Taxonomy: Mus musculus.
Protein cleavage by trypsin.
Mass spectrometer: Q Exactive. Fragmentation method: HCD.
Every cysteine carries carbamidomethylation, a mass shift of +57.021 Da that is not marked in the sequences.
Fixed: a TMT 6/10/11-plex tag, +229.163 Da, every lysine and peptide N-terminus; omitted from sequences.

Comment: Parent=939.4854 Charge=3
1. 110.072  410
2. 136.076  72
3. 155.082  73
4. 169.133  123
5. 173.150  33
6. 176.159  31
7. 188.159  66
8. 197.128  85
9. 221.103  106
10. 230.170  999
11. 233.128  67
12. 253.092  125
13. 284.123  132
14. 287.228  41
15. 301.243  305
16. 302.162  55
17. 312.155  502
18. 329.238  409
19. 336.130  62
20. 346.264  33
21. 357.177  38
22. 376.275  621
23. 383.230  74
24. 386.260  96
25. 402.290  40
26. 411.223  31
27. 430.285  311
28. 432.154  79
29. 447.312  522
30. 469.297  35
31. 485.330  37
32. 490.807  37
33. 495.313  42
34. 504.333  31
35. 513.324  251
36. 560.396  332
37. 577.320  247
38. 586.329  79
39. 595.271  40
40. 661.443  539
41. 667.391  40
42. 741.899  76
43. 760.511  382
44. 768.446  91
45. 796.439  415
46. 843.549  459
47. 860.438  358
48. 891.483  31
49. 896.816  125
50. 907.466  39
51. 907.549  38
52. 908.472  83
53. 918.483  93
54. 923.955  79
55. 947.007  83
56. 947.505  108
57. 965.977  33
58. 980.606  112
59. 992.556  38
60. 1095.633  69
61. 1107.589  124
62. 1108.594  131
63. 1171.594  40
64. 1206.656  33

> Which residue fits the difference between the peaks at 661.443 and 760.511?
The separation is 99.068, consistent with valine (V) at residue mass 99.068.

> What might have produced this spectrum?
VTM(ox)PGEPVDVACGVDHM(ox)VTLAK
ID confidence: very strong, 99%

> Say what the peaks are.
110.072 [imm(H)], 155.082 [int. PG], 169.133 [int. PV-CO], 197.128 [int. PV], 230.170 [tag ion], 253.092 [int. DH], 284.123 [int. PGE], 301.243 [a1+], 312.155 [int. PVD], 329.238 [b1+], 376.275 [y1+], 402.290 [a2+], 411.223 [int. PVDV], 430.285 [b2+], 432.154 [int. CGVD], 447.312 [y2+], 513.324 [b3-CH4SO+], 560.396 [y3+], 577.320 [b3+], 595.271 [int. PGEPVD], 661.443 [y4+], 760.511 [y5+], 796.439 [b6-CH4SO+], 843.549 [y6-CH4SO+], 860.438 [b6+], 907.549 [y6+], 980.606 [y7-CH4SO+], 992.556 [b8-CH4SO+], 1095.633 [y8-CH4SO+], 1107.589 [b9-CH4SO+], 1108.594 [b9-CH4SO+ M+1], 1171.594 [b9+], 1206.656 [b10-CH4SO+]

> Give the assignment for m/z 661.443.
m/z: 661.443 | Ion: y4+ | Description: the last 4 residues (TLAK), charge 1+

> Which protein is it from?
RCC1-like G exchanging factor-like protein (Rcc1l, Q9CYF5), residues 437 to 458.